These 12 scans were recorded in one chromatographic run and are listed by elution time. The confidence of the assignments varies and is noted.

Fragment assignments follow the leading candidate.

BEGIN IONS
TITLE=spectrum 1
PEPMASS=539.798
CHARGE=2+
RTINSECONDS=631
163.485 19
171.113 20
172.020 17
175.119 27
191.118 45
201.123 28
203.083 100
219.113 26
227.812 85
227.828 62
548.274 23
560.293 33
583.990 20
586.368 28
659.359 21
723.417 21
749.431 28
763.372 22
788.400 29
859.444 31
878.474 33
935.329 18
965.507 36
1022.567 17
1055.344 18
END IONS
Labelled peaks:
175.12	y1
586.37	y5
749.43	y6
878.47	y7
965.51	y8
201.12	b2
Best candidate: ISEYGLQLR
Confidence: 0.95
Competing matches: none

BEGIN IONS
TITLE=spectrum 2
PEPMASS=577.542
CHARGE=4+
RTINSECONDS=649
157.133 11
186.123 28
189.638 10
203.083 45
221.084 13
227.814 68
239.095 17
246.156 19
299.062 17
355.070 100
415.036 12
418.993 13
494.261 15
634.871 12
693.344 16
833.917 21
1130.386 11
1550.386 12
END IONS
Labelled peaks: nothing assigned
Best candidate: not identified

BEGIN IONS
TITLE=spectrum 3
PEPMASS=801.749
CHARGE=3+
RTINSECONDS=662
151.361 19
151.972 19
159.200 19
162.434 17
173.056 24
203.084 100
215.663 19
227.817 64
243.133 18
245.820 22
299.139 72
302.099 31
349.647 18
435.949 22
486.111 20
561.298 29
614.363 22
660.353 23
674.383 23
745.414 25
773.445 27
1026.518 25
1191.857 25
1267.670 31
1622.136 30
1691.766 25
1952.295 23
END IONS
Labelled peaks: nothing assigned
Best candidate: unknown

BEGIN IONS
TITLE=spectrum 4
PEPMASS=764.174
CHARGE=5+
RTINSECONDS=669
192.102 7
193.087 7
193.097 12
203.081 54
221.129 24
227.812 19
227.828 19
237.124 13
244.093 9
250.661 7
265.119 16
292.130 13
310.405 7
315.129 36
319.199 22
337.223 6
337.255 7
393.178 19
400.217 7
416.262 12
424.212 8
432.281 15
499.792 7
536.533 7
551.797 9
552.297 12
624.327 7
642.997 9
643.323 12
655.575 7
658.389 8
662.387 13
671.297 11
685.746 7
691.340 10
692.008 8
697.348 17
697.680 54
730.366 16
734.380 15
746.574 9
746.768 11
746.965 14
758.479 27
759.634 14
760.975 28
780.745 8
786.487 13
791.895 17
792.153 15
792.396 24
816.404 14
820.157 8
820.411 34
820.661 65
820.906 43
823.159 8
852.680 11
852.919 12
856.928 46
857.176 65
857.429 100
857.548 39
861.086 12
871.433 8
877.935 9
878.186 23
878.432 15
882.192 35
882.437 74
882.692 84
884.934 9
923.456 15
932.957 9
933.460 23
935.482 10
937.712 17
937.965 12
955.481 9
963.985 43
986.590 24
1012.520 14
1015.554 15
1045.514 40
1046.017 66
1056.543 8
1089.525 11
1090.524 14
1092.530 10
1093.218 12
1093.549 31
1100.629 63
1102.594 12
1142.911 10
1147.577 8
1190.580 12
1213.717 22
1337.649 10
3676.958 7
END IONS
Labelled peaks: nothing assigned
Best candidate: unidentified

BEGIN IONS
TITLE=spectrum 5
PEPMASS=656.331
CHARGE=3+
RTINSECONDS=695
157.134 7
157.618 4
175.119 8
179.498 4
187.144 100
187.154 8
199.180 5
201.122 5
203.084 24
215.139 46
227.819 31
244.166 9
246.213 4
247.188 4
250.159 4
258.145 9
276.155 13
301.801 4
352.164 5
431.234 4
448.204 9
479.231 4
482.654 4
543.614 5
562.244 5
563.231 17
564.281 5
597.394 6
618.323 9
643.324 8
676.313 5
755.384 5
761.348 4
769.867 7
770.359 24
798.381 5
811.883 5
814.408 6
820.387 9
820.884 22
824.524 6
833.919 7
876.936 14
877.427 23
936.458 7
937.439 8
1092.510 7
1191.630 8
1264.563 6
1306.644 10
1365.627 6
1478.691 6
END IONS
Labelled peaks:
276.16	y2
448.20	y4
562.24	y5
936.46	y8
769.87	y13^2
820.39	y14^2
876.94	y15^2
215.14	b2
258.15	y2-H2O
761.35	y13-NH3^2
811.88	y14-NH3^2
187.14	a2
Best candidate: TLITPSRFDNFLNGDEK
Confidence: 0.90
Competing matches: none

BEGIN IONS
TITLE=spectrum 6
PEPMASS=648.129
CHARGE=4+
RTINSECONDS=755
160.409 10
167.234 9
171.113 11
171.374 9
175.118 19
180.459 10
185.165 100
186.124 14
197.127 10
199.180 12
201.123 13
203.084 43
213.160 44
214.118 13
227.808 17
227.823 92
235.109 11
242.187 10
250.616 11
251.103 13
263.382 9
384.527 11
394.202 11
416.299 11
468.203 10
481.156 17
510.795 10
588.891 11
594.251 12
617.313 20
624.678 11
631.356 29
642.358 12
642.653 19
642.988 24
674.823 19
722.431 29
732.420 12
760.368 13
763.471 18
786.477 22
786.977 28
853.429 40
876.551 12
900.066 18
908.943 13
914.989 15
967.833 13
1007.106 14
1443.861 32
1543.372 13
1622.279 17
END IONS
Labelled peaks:
763.47	y6
876.55	y7
1443.86	y13
722.43	y13^2
786.48	y14^2
213.16	b2
185.17	a2
481.16	internal-SDYD
786.98	y14^2 13C
Best candidate: LVSDYDVIIKPQVSGVIVEKLFK
Confidence: 0.60
Competing matches: none

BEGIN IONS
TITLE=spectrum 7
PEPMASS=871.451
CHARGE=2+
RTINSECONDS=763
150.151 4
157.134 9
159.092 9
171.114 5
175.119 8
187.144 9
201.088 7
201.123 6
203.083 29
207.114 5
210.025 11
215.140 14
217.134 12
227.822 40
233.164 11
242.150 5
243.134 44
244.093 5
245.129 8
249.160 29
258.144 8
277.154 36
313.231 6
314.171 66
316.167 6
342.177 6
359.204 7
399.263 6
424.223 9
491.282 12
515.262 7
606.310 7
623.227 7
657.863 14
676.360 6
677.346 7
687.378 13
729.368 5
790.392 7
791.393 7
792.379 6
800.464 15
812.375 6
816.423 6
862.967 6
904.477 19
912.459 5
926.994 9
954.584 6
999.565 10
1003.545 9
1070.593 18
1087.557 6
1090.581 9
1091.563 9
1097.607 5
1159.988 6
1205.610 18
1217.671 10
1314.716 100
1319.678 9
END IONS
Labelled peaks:
491.28	y5
676.36	y7
791.39	y8
904.48	y9
1003.55	y10
1090.58	y11
1205.61	y12
277.15	b2
424.22	b3
249.16	a2
Best candidate: LYFIDSVIDANSGTVK
Confidence: 0.98
Competing matches: none

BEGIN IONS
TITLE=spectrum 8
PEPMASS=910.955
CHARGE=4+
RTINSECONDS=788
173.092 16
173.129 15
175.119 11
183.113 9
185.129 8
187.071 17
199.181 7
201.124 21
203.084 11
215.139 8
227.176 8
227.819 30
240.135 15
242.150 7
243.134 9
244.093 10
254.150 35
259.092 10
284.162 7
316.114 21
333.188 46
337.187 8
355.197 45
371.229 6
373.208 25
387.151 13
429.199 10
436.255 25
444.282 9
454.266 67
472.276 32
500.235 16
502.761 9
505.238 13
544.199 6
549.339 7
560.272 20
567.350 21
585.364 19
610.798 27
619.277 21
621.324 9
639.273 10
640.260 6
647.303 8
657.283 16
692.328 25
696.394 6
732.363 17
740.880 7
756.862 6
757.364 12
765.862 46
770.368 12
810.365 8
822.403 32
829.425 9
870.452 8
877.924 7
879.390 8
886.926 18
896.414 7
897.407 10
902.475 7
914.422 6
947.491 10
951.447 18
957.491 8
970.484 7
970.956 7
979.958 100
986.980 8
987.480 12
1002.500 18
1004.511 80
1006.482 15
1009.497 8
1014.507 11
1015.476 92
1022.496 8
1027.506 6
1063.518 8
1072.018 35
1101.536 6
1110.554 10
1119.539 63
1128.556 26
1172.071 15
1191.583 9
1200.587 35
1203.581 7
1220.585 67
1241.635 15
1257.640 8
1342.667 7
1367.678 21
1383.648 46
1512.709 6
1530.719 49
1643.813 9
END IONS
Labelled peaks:
175.12	y1
333.19	y3
505.24	y5
619.28	y6
732.36	y7
947.49	y9
1004.51	y10
502.76	y10^2
173.09	b2
373.21	b4
472.28	b5
585.36	b6
829.43	b8
957.49	b9
1014.51	b10
1128.56	b11
1241.64	b12
987.48	y10-NH3
1101.54	y11-NH3
1512.71	y14-NH3
756.86	y14-NH3^2
877.92	y16-NH3^2
970.96	y18-NH3^2
1006.48	y19-NH3^2
1119.54	y21-NH3^2
1191.58	y23-NH3^2
254.15	b3-H2O
355.20	b4-H2O
454.27	b5-H2O
567.35	b6-H2O
696.39	b7-H2O
1110.55	b11-H2O
1367.68	b14-H2O
444.28	a5
242.15	internal-LAG
316.11	internal-GEE
371.23	internal-LGSL
387.15	internal-AGEE
429.20	internal-GEEI
757.36	y14-NH3^2 13C
Best candidate: ATVTVIEDQGNLGSLLAGEEIFYTNGSKLNGDTGR with an M+1 precursor
Confidence: 0.90
Competing matches: none

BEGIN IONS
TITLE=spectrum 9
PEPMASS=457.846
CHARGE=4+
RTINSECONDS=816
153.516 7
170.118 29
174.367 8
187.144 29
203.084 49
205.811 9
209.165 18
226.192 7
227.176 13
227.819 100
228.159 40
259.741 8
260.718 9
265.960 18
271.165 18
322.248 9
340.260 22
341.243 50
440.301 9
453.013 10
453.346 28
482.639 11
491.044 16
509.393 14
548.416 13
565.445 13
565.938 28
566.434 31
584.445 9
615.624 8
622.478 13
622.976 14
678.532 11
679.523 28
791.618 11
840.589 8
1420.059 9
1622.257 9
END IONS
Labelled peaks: nothing assigned
Best candidate: no peptide assigned

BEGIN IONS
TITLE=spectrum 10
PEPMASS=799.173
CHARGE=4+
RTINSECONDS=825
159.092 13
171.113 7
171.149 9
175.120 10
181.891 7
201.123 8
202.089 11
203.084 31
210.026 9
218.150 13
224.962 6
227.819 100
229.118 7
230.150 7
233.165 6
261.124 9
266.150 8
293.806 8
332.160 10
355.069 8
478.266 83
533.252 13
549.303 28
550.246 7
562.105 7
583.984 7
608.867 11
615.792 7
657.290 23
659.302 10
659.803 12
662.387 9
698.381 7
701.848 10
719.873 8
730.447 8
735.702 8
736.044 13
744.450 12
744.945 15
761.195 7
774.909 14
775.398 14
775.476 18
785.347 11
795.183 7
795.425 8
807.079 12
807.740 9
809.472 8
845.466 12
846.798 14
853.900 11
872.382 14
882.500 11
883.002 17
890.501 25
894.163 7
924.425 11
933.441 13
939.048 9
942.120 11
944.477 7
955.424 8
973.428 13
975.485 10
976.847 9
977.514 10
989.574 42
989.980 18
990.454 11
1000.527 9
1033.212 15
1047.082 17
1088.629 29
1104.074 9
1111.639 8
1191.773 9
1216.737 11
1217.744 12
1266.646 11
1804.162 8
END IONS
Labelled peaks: nothing assigned
Best candidate: unassigned

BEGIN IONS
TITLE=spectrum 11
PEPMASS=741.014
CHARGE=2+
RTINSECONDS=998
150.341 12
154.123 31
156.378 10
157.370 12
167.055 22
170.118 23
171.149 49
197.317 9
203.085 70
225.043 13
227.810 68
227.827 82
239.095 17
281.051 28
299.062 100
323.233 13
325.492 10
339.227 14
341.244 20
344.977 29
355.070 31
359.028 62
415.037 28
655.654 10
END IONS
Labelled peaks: nothing assigned
Best candidate: no confident match

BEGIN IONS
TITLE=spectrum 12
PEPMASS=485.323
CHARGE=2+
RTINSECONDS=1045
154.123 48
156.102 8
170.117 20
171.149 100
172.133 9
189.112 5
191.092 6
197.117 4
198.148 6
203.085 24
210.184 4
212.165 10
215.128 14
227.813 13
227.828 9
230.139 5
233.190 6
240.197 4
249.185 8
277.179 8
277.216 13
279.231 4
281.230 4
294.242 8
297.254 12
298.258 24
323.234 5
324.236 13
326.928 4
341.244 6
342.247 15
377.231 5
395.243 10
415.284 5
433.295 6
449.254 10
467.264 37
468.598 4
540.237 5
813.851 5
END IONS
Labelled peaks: nothing assigned
Best candidate: no reliable match

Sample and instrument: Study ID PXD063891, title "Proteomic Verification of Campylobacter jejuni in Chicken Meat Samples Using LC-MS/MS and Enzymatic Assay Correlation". Origin (species): Campylobacter jejuni. Colonies lysed in urea or SDS loading buffer with heat, short SDS-PAGE stacking into one band, in-gel trypsin digestion, desalting; nanoLC C18 20-min gradient, Orbitrap Exploris 240 positive mode DDA. Recorded for this sample: material: bacterial colonies isolated from retail chicken meat; medium: selective agar, microaerobic, 37 °C; extract: whole-cell lysate, in-gel trypsin digest. Digestion was done with trypsin. The experiment used Orbitrap Exploris 240 as its mass spectrometer.